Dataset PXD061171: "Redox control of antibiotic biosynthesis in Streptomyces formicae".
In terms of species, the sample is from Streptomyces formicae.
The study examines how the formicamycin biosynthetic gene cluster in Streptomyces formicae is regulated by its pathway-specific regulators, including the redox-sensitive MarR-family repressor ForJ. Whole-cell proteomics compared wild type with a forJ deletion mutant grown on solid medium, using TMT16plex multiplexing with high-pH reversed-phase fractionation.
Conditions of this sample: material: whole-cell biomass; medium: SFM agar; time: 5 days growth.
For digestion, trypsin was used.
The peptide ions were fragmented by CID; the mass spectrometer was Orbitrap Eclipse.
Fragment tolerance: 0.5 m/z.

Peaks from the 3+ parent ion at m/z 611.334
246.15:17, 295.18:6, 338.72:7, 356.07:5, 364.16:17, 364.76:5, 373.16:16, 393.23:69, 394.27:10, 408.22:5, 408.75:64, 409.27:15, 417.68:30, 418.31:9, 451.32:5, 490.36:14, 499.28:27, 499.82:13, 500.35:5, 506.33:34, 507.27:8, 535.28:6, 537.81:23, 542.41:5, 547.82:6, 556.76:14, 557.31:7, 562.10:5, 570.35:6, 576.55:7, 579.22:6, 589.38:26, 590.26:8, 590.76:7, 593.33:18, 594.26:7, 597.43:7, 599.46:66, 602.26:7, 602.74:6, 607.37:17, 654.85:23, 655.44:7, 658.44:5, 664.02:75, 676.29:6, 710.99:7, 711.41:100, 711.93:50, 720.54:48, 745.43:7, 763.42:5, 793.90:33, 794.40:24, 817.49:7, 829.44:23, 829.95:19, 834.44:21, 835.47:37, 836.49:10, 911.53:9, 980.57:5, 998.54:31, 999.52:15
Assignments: 246.15 [y2], 393.23 [y3], 394.27 [y3 isotope], 418.31 [y7++], 490.36 [b2 or b7-H2O++], 499.28 [b7++], 506.33 [y4], 507.27 [y4 isotope], 535.28 [y9++], 547.82 [b8-H2O++], 556.76 [b8++], 589.38 [b3], 590.26 [b3 isotope], 607.37 [y5], 654.85 [b10-H2O++], 658.44 [b4-H2O], 664.02 [b10++], 676.29 [b4], 711.41 [b11-H2O++], 720.54 [y6 or b11++], 745.43 [b5-H2O], 763.42 [b5], 793.90 [b12++], 829.44 [b13++], 834.44 [b6], 835.47 [y7], 836.49 [y7 isotope], 998.54 [y8], 999.52 [y8 isotope]
Peptide candidates:
1. (+304.21)-GQVSSAYDLTLFAR (0.99)
Chemical formula: C76[13C]7H131N19[15N]2O25; Calculated mass: 1830.9801 Da; Explained intensity: 58%; Bonds covered: 11 of 13; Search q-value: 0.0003; Protein: D-alanyl-D-alanine carboxypeptidase (KY5_4949c, A0A291QEN1); Position in protein: 187-200; Protein's organism: Streptomyces formicae; Observed mass: 1830.980 Da